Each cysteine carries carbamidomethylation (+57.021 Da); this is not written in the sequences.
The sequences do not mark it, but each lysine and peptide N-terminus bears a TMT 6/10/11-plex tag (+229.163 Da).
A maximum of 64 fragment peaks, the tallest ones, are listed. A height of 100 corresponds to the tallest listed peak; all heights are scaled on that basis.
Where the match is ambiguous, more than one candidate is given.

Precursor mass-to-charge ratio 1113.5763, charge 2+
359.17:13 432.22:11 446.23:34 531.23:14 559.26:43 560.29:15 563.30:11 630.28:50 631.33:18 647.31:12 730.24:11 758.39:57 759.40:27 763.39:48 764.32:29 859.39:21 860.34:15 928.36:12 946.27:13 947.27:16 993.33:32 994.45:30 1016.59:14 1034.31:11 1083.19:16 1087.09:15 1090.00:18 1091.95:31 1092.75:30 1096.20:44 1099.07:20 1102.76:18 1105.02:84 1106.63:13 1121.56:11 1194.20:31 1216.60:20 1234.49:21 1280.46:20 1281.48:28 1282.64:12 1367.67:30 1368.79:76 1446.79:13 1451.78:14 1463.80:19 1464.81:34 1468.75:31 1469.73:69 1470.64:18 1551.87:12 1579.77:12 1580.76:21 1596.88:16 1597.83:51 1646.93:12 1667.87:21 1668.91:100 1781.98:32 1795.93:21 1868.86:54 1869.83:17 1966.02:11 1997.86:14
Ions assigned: y4+ 432.22, y5+ +M 563.30, y7+ +SL 763.39, y9+ +TE 993.33, y10+ +I 1106.63, y13+ +SSS 1367.67, y14+ +T 1468.75, y15+ +Q 1596.88, y16+ +A 1667.87, b1+ +E 359.17, b2+ +S 446.23, b3+ +L 559.26, b4+ +A 630.28, b5+ +Q 758.39, b6+ +T 859.39, b12+ 1463.80, y15-NH3+ 1579.77, b7-H2O+ 928.36, b8-NH3+ 1016.59, b10-NH3+ 1216.60, a3+ 531.23, p-H2O++ 1105.02, b3+ M+1 560.29, b4+ M+1 631.33, b5+ M+1 759.40, y7+ M+1 764.32, b6+ M+1 860.34
Match: ESLAQTSSSITESLMGISR
Assignment confidence: near certain
Modifications: only the fixed ones
Chemical formula: C89[13C]4H161N24[15N]O35S
Precursor error: -1.4 ppm
Protein match: Vesicle transport protein SEC20 (Bnip1, Q6QD59)
Position in protein: 129-147
Taxon: Mus musculus
Measured neutral mass: 2225.138 Da

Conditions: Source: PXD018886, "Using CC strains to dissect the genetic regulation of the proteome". Origin (species): Mus musculus. Experimental condition: material: liver; strain: Collaborative Cross inbred strains (mixed); mixed: 10 Collaborative Cross mice of both sexes plus pooled reference channel. The proteins underwent trypsin digestion. MS2 spectra: CID, acquired on Orbitrap Fusion Lumos. Fragments were measured at unit resolution, so match them within 0.5 m/z.